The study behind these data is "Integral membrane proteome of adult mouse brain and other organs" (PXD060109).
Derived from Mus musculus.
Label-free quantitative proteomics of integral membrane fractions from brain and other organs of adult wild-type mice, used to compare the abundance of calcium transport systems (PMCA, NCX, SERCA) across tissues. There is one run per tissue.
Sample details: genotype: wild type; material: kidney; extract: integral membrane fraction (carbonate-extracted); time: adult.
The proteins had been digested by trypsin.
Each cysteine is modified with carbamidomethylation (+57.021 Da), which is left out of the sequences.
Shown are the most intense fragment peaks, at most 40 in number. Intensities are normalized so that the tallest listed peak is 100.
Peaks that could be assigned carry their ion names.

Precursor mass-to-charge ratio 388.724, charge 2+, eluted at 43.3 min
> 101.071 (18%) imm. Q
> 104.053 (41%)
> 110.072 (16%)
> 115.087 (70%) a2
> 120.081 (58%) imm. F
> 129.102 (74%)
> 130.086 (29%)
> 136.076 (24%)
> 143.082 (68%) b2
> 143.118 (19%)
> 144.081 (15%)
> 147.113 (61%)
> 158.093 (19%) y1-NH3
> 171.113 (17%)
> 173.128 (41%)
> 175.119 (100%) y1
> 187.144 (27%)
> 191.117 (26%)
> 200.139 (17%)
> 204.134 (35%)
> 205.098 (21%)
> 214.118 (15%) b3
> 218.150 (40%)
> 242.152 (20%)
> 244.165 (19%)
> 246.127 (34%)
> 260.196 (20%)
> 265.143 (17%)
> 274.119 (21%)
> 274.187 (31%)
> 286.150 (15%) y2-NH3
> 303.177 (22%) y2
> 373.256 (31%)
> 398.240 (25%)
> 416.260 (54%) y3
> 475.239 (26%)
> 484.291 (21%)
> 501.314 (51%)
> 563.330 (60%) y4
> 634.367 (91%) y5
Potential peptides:
  AAAFIQR (prob. 99%)
Share of listed intensity explained: 42%
Cleavages seen: 5 of 6
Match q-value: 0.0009
Source protein: Transmembrane protein 177 (Tmem177, Q8BPE4)
Position in protein: 8-14
Taxon: Mus musculus
Neutral mass: 775.433 Da
Order not shown by the fragments: none